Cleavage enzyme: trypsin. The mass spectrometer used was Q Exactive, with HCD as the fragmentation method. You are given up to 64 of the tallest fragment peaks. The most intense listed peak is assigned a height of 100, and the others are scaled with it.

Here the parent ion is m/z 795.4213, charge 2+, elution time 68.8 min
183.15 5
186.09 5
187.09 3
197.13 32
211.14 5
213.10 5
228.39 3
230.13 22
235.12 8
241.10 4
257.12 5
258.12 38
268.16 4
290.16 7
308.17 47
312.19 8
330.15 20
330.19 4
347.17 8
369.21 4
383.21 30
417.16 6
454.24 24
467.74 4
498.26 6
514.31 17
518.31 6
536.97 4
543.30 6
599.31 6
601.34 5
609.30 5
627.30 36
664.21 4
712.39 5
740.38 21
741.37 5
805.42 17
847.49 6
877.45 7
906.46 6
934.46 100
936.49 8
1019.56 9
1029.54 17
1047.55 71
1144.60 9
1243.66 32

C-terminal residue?
The residue is alanine (A).

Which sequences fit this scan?
AVHPLTGEEIPVWAA (secure)

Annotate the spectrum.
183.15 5 int PL-28
186.09 5 unknown
187.09 3 unknown
197.13 32 int PV
211.14 5 int PL
213.10 5 unknown
228.39 3 unknown
230.13 22 int WA-28
235.12 8 int HP
241.10 4 unknown
257.12 5 unknown
258.12 38 int WA
268.16 4 unknown
290.16 7 b(3)-18
308.17 47 b(3)
312.19 8 int PLT
330.15 20 unknown
330.19 4 unknown
347.17 8 y(3)
369.21 4 int PLTG
383.21 30 int PVW
417.16 6 int TGEE
454.24 24 int PVWA
467.74 4 b(9)^2
498.26 6 int PLTGE
514.31 17 unknown
518.31 6 b(5)
536.97 4 unknown
543.30 6 y(5)
599.31 6 unknown
601.34 5 b(6)-18
609.30 5 unknown
627.30 36 int PLTGEE
664.21 4 unknown
712.39 5 unknown
740.38 21 unknown
741.37 5 unknown
805.42 17 b(8)
847.49 6 unknown
877.45 7 unknown
906.46 6 unknown
934.46 100 b(9)
936.49 8 unknown
1019.56 9 a(10)
1029.54 17 b(10)-18
1047.55 71 b(10)
1144.60 9 b(11)
1243.66 32 b(12)

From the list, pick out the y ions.
y3 and y5.

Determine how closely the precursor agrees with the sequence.
Calculated m/z: 795.4197; error: +2.0 ppm.